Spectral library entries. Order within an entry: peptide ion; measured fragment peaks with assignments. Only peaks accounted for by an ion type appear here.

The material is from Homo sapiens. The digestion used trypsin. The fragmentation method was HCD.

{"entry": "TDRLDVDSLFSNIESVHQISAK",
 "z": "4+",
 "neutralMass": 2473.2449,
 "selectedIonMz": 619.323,
 "mz_array": [120.082, 129.103, 147.114, 201.125, 202.084, 233.167, 235.110, 261.161, 301.154, 305.184, 408.200, 435.247, 442.713, 451.718, 487.260, 499.255, 499.768, 508.260, 524.953, 525.290, 556.313, 592.310, 601.299, 613.335, 615.071, 648.341, 656.852, 683.388, 700.367, 721.375, 721.877, 730.386, 778.416, 786.929, 815.397, 830.442, 869.491, 884.418, 887.959, 902.428, 997.506, 998.530, 1015.514],
 "intensity_array": [298, 39, 33, 41, 51, 69, 33, 42, 37, 74, 63, 43, 85, 115, 151, 95, 96, 66, 64, 75, 97, 31, 247, 212, 80, 43, 834, 90, 238, 58, 66, 999, 46, 220, 84, 85, 84, 188, 105, 353, 76, 136, 226],
 "annotation": ["immonium F", "y_1-H2O", "y_1", "y_2-NH3", "int(SN)", "int(LF-CO)", "int(FS)", "int(LF)", "b_5^2", "y_3", "b_7^2", "y_8^2", "b_8-H2O^2", "b_8^2", "y_13^3", "b_9-H2O^2", "y_9^2", "b_9^2", "y_14^3", "y_14^3 isotope", "y_10^2", "y_16^3", "b_5", "y_11^2", "precursor-NH3^4", "y_12-NH3^2", "y_12^2", "y_6", "b_6", "y_13-H2O^2", "y_13-NH3^2", "y_13^2", "y_14-NH3^2", "y_14^2", "b_7", "y_15^2", "y_8", "b_8-H2O", "y_16^2", "b_8", "b_9-H2O", "y_9", "b_9"]}
Probability correct: 0.99